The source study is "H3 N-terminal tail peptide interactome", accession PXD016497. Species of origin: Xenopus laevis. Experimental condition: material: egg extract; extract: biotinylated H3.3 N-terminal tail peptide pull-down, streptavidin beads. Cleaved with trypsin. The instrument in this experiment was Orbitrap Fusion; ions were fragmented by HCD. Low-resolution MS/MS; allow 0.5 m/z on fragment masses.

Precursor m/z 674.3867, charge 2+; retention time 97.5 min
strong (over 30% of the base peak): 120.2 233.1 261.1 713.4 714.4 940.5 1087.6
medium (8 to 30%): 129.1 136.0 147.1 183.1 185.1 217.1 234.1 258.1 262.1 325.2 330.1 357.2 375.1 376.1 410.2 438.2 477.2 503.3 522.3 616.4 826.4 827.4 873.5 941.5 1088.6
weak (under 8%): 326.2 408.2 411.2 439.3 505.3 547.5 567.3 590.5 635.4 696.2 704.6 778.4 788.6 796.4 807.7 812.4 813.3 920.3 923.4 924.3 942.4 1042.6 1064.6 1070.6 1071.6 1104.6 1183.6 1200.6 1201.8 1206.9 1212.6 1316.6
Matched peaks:
m/z 147.1: y1 +K
m/z 503.3: y4 +NIE
m/z 616.4: y5 +L
m/z 713.4: y6 +P
m/z 357.2: y6 2+
m/z 826.4: y7 +L
m/z 940.5: y8 +N
m/z 1087.6: y9 +F
m/z 1200.6: y10 +L
m/z 261.1: b2 +FL
m/z 408.2: b3 +F
m/z 522.3: b4 +N
m/z 635.4: b5 +L
m/z 129.1: y1-H2O
m/z 258.1: y2-H2O
m/z 923.4: y8-NH3
m/z 1070.6: y9-NH3
m/z 505.3: b4-NH3
m/z 233.1: a2
m/z 714.4: y6 isotope
m/z 1071.6: y9-NH3 isotope
m/z 1088.6: y9 isotope
Peptide call: FLFNLPLNIEK
Estimated confidence: very strong, 99%
Modifications: none
Formula: C66H102N14O16
Bond coverage: 8 of 10
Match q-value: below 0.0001
Protein: Exocyst complex component 2 (exoc2.L, A0A1L8FXQ8)
Protein's organism: Xenopus laevis
Order not shown by the fragments: N8-E10